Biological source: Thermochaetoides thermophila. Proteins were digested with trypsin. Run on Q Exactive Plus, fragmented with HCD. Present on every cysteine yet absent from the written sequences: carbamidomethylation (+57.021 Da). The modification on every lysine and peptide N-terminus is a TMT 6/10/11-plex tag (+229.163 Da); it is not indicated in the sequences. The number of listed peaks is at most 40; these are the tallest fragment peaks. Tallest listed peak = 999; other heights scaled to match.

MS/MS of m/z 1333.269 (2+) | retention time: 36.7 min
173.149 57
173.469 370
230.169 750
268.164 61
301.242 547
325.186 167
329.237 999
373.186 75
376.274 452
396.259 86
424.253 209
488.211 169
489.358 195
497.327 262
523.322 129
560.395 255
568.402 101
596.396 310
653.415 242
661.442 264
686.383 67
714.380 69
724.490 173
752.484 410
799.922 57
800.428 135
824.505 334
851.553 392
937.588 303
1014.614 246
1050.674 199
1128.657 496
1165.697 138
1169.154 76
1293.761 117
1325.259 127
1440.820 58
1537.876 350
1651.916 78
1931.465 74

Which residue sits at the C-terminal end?
Lysine, written K.

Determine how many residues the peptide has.
It has 20 residues.

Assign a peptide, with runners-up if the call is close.
1. VPAVGVVYNPFQDILYTAIK (near certain)

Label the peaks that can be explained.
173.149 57 unknown
173.469 370 unknown
230.169 750 tag ion
268.164 61 internal PAV
301.242 547 a1
325.186 167 internal PAVG
329.237 999 b1
373.186 75 internal PFQ
376.274 452 y1
396.259 86 unknown
424.253 209 internal PAVGV
488.211 169 internal PFQD
489.358 195 y2
497.327 262 b3
523.322 129 internal PAVGVV
560.395 255 y3
568.402 101 a4
596.396 310 b4
653.415 242 b5
661.442 264 y4
686.383 67 unknown
714.380 69 internal PFQDIL
724.490 173 a6
752.484 410 b6
799.922 57 unknown
800.428 135 unknown
824.505 334 y5
851.553 392 b7
937.588 303 y6
1014.614 246 b8
1050.674 199 y7
1128.657 496 b9
1165.697 138 y8
1169.154 76 y19²⁺
1293.761 117 y9
1325.259 127 unknown
1440.820 58 y10
1537.876 350 y11
1651.916 78 y12
1931.465 74 unknown